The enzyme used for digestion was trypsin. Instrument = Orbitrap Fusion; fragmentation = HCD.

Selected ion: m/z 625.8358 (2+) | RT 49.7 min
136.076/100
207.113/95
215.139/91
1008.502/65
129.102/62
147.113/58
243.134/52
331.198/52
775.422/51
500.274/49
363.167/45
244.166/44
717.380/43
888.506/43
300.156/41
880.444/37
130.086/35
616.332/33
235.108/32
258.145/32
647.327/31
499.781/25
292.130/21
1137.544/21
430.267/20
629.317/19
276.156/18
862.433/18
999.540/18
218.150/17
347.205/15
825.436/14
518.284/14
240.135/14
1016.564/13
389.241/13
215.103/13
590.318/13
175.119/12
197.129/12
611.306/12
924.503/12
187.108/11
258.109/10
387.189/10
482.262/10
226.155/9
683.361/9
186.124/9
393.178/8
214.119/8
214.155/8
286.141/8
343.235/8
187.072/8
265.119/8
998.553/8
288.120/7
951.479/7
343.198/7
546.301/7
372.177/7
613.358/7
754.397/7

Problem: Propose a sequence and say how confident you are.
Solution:
1. AYQIKEEIEK - 0.99

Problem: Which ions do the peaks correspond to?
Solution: 147.11 y1 | 276.16 y2 | 389.24 y3 | 518.28 y4 | 647.33 y5 | 775.42 y6 | 888.51 y7 | 1016.56 y8 | 590.32 y9²⁺ | 235.11 b2 | 363.17 b3 | 862.43 b7 | 129.10 y1-H2O | 130.09 y1-NH3 | 258.15 y2-H2O | 500.27 y4-H2O | 629.32 y5-H2O | 998.55 y8-H2O | 999.54 y8-NH3 | 499.78 y8-H2O²⁺ | 207.11 a2 | 215.14 int(EI-CO) | 243.13 int(EI) | 292.13 int(YQ) | 372.18 int(EEI) | 387.19 int(KEE) | 136.08 imm(Y)

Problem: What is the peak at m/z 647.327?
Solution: mz=647.327; ion=y5; description=the last 5 residues (EEIEK), charge 1+